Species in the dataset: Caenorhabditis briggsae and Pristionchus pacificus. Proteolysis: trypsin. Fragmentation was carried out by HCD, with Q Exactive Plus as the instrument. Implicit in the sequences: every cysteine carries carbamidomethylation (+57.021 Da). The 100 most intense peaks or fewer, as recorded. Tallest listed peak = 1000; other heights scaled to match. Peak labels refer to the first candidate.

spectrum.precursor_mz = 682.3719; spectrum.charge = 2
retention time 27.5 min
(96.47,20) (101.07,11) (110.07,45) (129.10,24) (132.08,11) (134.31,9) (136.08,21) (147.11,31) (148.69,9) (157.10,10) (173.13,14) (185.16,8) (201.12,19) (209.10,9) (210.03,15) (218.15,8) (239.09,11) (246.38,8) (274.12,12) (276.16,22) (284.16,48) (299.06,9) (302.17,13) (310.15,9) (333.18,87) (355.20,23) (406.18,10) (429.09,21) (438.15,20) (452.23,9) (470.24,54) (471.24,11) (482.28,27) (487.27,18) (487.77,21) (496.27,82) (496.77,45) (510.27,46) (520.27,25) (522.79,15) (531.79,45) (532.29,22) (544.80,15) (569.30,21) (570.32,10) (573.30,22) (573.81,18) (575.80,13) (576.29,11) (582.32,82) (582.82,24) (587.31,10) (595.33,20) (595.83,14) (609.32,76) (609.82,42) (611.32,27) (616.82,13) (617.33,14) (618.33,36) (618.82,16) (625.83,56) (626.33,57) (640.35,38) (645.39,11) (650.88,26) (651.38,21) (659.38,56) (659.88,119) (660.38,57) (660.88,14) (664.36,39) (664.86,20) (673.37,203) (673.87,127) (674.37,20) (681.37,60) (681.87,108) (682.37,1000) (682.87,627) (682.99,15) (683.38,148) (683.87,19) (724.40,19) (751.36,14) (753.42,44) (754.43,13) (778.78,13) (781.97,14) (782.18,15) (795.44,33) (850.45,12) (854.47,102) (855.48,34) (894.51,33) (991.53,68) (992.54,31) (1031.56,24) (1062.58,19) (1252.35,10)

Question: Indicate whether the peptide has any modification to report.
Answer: No.

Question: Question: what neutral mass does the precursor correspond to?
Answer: The m/z less the proton mass (1.00728), all multiplied by 2, is 1362.729 Da.

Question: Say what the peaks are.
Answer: y1 +K 147.11; y2 +E 276.16; y3 +G 333.18; y4 +H 470.24; y5 +V 569.30; y6 +A 640.35; y7 +L 753.42; y8 +T 854.47; y9 +H 991.53; y9 2+ 496.27; y10 +A 1062.58; y10 2+ 531.79; y11 2+ +T 582.32; y12 2+ +S 625.83; b2 +LS 201.12; b3 +T 302.17; b5 +AH 510.27; b6 +T 611.32; b7 +L 724.40; b8 +A 795.44; b9 +V 894.51; b10 +H 1031.56; b11 2+ +G 544.80; b12 2+ +E 609.32; y1-H2O 129.10; y4-H2O 452.23; y9-H2O 2+ 487.27; y10-H2O 2+ 522.79; y11-H2O 2+ 573.30; y12-H2O 2+ 616.82; y12-NH3 2+ 617.33; b3-H2O 284.16; b4-H2O 355.20; a2 173.13; a5 482.28; parent-H2O 2+ 673.37; parent 2+ 682.37; internal AH 209.10; internal TAH 310.15; imm. H 110.07; y4 isotope 471.24; y9-H2O 2+ isotope 487.77; y9 2+ isotope 496.77; y10 2+ isotope 532.29; y11-H2O 2+ isotope 573.81; y11 2+ isotope 582.82; b12 2+ isotope 609.82; y12 2+ isotope 626.33; parent-H2O 2+ isotope 673.87; parent-H2O 2+ 2nd isotope 674.37; parent 2+ isotope 682.87; parent 2+ 2nd isotope 683.38; parent 2+ 3rd isotope 683.87; y7 isotope 754.43; y8 isotope 855.48; y9 isotope 992.54

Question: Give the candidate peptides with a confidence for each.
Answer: LSTAHTLAVHGEK
Assignment confidence: very strong

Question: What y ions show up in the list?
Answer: y1, y2, y3, y4, y5, y6, y7, y8, y9, y10, y11 and y12.

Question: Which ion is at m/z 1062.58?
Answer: The peak at m/z 1062.58 belongs to y10, i.e. the last 10 residues (AHTLAVHGEK), charge 1+.